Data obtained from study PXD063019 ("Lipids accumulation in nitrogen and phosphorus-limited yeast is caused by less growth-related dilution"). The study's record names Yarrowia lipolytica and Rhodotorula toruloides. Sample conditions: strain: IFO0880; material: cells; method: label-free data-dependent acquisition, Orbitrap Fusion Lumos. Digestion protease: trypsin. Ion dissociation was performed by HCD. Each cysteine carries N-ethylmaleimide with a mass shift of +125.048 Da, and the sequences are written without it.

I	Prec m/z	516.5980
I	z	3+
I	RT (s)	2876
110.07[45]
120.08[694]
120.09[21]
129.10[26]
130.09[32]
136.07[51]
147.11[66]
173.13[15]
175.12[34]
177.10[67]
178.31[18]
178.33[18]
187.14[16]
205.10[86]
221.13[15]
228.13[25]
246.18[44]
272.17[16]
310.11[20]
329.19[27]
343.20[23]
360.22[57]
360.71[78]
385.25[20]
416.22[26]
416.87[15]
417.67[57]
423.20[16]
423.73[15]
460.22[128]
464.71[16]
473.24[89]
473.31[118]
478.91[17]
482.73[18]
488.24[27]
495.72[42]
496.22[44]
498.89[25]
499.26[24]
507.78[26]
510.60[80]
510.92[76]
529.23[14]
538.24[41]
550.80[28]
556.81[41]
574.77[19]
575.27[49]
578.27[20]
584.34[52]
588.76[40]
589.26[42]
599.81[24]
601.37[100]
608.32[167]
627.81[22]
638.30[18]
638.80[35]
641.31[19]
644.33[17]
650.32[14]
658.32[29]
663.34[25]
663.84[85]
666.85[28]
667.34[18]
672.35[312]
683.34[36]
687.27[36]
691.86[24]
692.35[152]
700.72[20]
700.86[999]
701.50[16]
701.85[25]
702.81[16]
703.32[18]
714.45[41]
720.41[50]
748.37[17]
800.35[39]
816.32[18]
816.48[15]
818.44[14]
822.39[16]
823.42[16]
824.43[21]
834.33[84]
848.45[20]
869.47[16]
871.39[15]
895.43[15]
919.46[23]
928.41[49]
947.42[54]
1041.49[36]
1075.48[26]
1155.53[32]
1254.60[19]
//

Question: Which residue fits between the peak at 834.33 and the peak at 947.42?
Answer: The distance between the peaks is 113.09, which fits the residue mass of leucine or isoleucine (L/I), 113.08.

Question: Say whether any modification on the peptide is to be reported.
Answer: No modifications to list.

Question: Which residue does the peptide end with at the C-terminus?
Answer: Lysine (K)

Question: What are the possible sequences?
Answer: FGQDRDDLQINVK
ID confidence: very strong

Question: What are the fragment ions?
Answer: immonium F (120.08) | y1-H2O (129.10) | y1-NH3 (130.09) | y1 (147.11) | a2 (177.10) | b2 (205.10) | internal IN (228.13) | y2 (246.18) | y3-NH3 (343.20) | y3 (360.22) | b7²⁺ (417.67) | y4 (473.31) | p-H2O³⁺ (510.60) | p-NH3³⁺ (510.92) | b9-H2O²⁺ (529.23) | b9²⁺ (538.24) | y9²⁺ (550.80) | y5-NH3 (584.34) | y10-NH3²⁺ (599.81) | y5 (601.37) | y10²⁺ (608.32) | y11-H2O²⁺ (663.34) | y11-NH3²⁺ (663.84) | y11²⁺ (672.35) | y12-H2O²⁺ (691.86) | y12²⁺ (700.86) | y6 (714.45) | b7-H2O (816.32) | b7 (834.33) | b8 (947.42) | b9 (1075.48)

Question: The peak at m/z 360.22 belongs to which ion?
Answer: The peak at m/z 360.22 is y3: the last 3 residues (NVK), charge 1+.

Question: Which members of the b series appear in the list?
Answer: b2, b7, b8 and b9.

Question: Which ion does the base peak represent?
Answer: m/z 700.86 is due to y12²⁺, that is, the last 12 residues (GQDRDDLQINVK), charge 2+.

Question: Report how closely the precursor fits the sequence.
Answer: A theoretical m/z of 516.5986 puts the error at -1.2 ppm.